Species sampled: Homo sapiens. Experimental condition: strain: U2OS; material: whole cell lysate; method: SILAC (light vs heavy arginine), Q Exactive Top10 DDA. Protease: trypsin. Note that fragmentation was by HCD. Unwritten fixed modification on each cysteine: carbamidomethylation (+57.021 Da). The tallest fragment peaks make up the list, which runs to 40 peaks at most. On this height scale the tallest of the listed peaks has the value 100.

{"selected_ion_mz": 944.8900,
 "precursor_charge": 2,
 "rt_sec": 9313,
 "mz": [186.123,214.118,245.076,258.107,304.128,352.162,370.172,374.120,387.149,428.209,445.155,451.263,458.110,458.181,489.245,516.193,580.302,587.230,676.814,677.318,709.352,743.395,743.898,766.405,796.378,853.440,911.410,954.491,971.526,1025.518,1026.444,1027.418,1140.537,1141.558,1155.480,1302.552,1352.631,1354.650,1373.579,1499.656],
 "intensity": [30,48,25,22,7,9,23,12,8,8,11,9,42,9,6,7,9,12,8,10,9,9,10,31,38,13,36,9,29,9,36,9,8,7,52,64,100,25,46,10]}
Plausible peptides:
1. AADEEAFEDN(+0.98)SEEYIR (prob. 99%)
Calculated monoisotopic mass: 1887.7646 Da
Explained intensity: 46%
Protein: Exportin-2 (CSE1L, P55060)
Labelled peaks: {"y3 +YIR": 451.263, "y4 +E": 580.302, "y5 +E": 709.352, "y6 +S": 796.378, "y7 +N(+0.98)": 911.410, "y8 +D": 1026.444, "y9 +E": 1155.480, "y10 +F": 1302.552, "y11 +A": 1373.579, "b3 +AAD": 258.107, "b4 +E": 387.149, "b5 +E": 516.193, "b6 +A": 587.230, "internal DE": 245.076, "internal DEE": 374.120, "internal ADEE": 445.155}